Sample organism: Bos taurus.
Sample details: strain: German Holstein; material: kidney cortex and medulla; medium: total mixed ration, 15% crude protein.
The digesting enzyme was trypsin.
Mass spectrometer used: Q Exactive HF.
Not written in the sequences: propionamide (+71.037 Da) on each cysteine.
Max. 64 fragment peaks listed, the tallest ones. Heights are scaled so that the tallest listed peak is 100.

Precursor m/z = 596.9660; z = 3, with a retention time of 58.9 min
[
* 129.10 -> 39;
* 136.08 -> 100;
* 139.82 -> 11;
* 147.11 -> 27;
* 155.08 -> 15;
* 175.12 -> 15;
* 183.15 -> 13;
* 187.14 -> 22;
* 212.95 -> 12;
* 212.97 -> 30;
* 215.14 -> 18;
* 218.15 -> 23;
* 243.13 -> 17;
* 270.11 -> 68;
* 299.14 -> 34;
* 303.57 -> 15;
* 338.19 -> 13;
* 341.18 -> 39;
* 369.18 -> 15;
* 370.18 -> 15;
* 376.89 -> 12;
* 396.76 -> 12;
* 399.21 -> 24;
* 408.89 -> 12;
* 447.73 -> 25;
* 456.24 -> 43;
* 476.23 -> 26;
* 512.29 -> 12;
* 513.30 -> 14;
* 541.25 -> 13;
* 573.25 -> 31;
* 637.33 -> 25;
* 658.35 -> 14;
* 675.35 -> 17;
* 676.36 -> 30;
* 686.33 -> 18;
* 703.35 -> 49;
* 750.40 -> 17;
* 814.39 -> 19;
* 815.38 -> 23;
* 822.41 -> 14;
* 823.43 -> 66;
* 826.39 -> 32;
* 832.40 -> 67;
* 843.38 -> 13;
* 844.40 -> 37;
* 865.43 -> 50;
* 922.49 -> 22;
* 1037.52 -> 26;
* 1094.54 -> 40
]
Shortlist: {"KVDDDLGTIENLEEAK": "99%"}
PTMs: none | Elemental formula: C75H125N19O31 | Theoretical neutral mass: 1787.8789 Da | Error: -1.5 ppm | Share of listed intensity explained: 29% | Bonds covered: 8 of 15 | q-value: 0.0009 | Protein: Myosin-10 (MYH10, Q27991) | Precursor neutral mass: 1787.876 Da | Order taken from the database: K1-D5, G7-T8, N11-L12
Explained peaks: 129.10 [y1-18], 147.11 [y1], 218.15 [y2], 476.23 [y4], 573.25 [b5], 686.33 [b6], 703.35 [y6], 814.39 [y7-18], 815.38 [y7-17], 826.39 [b8-18], 832.40 [y7], 844.40 [b8]